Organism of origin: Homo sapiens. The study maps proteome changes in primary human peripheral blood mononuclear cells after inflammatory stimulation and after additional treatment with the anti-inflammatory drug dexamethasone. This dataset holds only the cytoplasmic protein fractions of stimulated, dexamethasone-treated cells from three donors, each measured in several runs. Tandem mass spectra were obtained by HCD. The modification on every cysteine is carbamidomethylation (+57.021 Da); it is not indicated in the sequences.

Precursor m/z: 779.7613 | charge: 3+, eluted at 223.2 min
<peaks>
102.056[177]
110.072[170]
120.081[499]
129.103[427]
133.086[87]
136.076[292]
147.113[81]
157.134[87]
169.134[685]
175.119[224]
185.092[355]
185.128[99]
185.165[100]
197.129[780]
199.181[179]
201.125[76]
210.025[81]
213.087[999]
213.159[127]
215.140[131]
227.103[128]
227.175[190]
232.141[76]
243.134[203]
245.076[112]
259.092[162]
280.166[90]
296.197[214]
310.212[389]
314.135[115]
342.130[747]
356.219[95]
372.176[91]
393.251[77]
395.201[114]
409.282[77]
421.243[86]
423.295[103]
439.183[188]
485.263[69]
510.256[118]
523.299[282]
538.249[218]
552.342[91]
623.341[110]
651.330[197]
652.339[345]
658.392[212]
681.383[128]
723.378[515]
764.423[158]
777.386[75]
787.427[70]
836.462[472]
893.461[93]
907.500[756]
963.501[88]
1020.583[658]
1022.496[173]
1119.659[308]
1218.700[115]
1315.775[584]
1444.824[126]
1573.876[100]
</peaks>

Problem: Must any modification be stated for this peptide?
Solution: No, none.

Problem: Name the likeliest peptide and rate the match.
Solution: PDEPVLLEEPVVLALAEKYGR (0.99)

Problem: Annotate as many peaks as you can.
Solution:
ion	m/z
imm. E	102.056
imm. Y	136.076
LA-CO internal	157.134
PV-CO internal	169.134
y1	175.119
a2	185.092
LA internal	185.128
VL-CO internal	185.165
PV internal	197.129
LL-CO internal	199.181
b2	213.087
VL internal	213.159
LE-CO internal	215.140
EP internal	227.103
LL internal	227.175
y2	232.141
LE internal	243.134
DE internal	245.076
EE internal	259.092
PVV internal	296.197
PVL internal	310.212
a3	314.135
b3	342.130
LLE internal	356.219
LEE internal	372.176
y3	395.201
PVVL internal	409.282
PVLL internal	423.295
b4	439.183
LLEE internal	485.263
a5	510.256
y4	523.299
b5	538.249
PVLLE internal	552.342
a6	623.341
b6	651.330
y5	652.339
y12^2	658.392
PVLLEE internal	681.383
y6	723.378
b7	764.423
y14^2	787.427
y7	836.462
b8	893.461
y8	907.500
y9	1020.583
b9	1022.496
y10	1119.659
y12	1315.775
y13	1444.824
y14	1573.876

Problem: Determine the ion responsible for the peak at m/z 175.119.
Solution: m/z 175.119 corresponds to y1, i.e. the last residue (R), charge 1+.

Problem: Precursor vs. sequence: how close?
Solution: The calculated m/z equals 779.7615; accordingly, the error equals -0.3 ppm.